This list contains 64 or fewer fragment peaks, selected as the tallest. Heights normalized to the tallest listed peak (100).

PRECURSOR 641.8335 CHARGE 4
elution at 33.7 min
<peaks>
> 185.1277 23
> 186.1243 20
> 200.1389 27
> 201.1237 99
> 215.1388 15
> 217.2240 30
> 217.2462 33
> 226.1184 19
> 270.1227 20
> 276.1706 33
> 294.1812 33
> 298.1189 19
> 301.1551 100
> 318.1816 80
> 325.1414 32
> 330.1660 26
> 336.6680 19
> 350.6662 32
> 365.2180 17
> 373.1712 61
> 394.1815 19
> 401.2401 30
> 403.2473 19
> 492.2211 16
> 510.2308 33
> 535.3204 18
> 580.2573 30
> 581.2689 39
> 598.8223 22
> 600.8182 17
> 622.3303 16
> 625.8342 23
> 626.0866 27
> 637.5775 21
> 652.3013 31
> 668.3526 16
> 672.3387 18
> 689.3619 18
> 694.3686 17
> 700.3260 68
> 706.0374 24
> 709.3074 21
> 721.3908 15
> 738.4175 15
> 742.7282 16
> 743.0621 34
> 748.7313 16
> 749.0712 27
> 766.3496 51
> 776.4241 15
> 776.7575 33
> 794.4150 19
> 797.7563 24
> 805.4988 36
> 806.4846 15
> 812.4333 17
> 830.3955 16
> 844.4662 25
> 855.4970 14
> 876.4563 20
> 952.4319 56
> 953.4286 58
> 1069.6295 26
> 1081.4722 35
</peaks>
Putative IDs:
1. (+42.01)-MFKNHLEM(+15.99)IGRNETPSKKAKF (confidence 90%)
Intensity explained: 24%; Protein: Myofilin (HERILL_LOCUS15006, A0A7R8V4S6); Residues: 1-21; Neutral mass: 2563.305 Da; Residues whose order the peaks leave open: N4-H5, E7-M8, I9-T14, P15-K18, K20-F21
Fragment ions:
mz,ion
276.1706,y2-H2O
294.1812,y2
350.6662,b5^2
365.2180,y3
403.2473,y7^2
622.3303,y16^3
625.8342,precursor-CH4SO^4
626.0866,precursor-CH4SO^4+i
637.5775,precursor-NH3^4
700.3260,b5
706.0374,y18^3
738.4175,y13^2
748.7313,y19^3
749.0712,y19^3+i
797.7563,y20^3
805.4988,y7
876.4563,y15^2

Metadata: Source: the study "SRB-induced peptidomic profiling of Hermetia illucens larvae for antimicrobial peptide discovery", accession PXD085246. The biological material was derived from Hermetia illucens. Experimental condition: material: whole larvae; time: fifth-instar larvae, 24 h after challenge; treatment: untreated control; extract: 8 M urea lysate, ultrafiltration filtrate (peptides). Digestion enzyme: none used. Peptides were fragmented with HCD and the spectra were recorded on Q Exactive HF-X.